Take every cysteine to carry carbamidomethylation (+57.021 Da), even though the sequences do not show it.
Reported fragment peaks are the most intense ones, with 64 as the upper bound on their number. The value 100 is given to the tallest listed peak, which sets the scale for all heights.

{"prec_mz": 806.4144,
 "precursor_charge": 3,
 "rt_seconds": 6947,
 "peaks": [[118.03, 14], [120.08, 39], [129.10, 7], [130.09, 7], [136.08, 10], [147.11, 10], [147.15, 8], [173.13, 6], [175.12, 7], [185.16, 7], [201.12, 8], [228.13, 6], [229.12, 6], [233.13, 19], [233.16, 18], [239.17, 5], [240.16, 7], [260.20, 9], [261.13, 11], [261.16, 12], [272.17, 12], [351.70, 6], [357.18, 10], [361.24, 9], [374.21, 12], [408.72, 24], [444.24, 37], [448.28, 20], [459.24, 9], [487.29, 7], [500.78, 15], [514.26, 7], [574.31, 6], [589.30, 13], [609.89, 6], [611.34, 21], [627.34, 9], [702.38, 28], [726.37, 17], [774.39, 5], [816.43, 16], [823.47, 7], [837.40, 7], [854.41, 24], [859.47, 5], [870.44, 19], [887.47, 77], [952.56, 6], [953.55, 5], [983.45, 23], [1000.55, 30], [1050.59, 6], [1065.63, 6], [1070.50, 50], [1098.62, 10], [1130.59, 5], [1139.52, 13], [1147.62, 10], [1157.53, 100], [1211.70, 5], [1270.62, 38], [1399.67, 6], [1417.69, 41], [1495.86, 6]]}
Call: M(+15.99)IITNINAIFLSSEQDYSTLK
Estimated confidence: 99%
Molecular formula: C107H173N25O36S | Precursor mass error: +0.7 ppm | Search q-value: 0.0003 | Residues whose order the peaks leave open: M1-I2, T4-N5, S13-Q15
Identified fragments: 147.11 [y1]; 260.20 [y2]; 361.24 [y3]; 448.28 [y4]; 611.34 [y5]; 726.37 [y6]; 1070.50 [y9]; 1157.53 [y10]; 1270.62 [y11]; 1417.69 [y12]; 261.13 [b2]; 374.21 [b3]; 589.30 [b5]; 702.38 [b6]; 816.43 [b7]; 887.47 [b8]; 1000.55 [b9]; 1147.62 [b10]; 129.10 [y1-H2O]; 130.09 [y1-NH3]; 837.40 [y7-NH3]; 1139.52 [y10-H2O]; 1399.67 [y12-H2O]; 823.47 [b8-CH4SO]; 870.44 [b8-NH3]; 1130.59 [b10-NH3]; 233.13 [a2]; 859.47 [a8]; 173.13 [int LS-CO]; 201.12 [int LS]; 228.13 [int NI]; 233.16 [int IF-CO]; 261.16 [int IF]; 120.08 [immonium F]; 136.08 [immonium Y]

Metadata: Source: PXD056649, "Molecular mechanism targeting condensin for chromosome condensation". Derived from Saccharomyces cerevisiae. The sample: material: recombinant full-length Sgo1 with condensin holo-complex; treatment: BS3 crosslinking; extract: gel band, GluC then trypsin digest. Peptides were produced with trypsin as the protease. Instrument = Orbitrap Fusion Lumos.